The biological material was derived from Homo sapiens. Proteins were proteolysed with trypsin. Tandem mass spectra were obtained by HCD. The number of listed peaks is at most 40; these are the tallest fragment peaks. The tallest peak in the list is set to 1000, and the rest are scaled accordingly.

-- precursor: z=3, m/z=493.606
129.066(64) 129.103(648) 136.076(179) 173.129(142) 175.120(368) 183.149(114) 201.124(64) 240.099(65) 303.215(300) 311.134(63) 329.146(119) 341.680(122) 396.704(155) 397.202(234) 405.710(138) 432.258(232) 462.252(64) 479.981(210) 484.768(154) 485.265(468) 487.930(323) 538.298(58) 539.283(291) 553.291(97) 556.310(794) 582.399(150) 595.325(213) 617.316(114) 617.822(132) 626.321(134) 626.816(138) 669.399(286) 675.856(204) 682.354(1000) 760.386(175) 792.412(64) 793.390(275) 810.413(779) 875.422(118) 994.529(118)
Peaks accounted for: 175.120: y1, 303.215: y2, 432.258: y3, 595.325: y4, 682.354: y5, 341.680: y5++, 810.413: y6, 405.710: y6++, 462.252: y7++, 994.529: y8, 626.321: y10++, 675.856: y11++, 556.310: b5, 669.399: b6, 793.390: y6-NH3, 396.704: y6-H2O++, 553.291: y9-NH3++, 617.316: y10-H2O++, 538.298: b5-H2O, 539.283: b5-NH3, 487.930: p-NH3+++, 311.134: EQA-H2O internal, 329.146: EQA internal, 136.076: immonium Y, 617.822: y10-H2O++ isotope
Candidate peptides:
1) KVEQAIQSYEKR (99%)
Mods: none; Matched intensity: 70%; Protein match: von Willebrand factor A domain-containing protein 3B (VWA3B, Q502W6); Residues: 921-932; Organism: Homo sapiens; Measured neutral mass: 1477.796 Da; Stretches of unproven order: E3-Q4